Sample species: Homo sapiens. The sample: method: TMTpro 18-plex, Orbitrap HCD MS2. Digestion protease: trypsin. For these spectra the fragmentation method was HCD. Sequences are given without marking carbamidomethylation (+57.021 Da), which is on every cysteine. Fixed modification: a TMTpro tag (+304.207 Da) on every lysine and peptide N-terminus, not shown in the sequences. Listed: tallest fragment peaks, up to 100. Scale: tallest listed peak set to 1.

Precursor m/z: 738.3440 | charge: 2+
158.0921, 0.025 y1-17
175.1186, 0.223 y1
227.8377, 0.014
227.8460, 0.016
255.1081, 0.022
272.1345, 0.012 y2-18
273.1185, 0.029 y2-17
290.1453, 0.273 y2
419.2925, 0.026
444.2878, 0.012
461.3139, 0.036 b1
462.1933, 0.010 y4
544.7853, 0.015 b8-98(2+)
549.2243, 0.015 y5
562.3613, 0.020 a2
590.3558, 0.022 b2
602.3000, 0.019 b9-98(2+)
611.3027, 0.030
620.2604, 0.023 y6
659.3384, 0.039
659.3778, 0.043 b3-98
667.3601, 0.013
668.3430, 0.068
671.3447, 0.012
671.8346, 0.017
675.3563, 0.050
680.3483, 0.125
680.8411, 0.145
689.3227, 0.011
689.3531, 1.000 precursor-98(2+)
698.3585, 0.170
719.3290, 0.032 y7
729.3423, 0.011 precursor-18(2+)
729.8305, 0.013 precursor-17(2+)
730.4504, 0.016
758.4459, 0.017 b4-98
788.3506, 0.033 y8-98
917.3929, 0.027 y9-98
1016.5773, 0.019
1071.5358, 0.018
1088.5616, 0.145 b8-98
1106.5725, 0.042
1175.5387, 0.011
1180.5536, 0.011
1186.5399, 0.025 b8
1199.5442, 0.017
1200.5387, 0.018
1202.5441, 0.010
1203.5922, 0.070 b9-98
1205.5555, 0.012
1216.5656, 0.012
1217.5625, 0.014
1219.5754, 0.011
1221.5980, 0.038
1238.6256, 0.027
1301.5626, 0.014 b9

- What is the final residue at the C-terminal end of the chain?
  It is arginine (R).

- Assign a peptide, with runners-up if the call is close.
  - RES(+79.97)VASGDDR [0.99]

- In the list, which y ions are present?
  y1, y2, y4, y5, y6 and y7.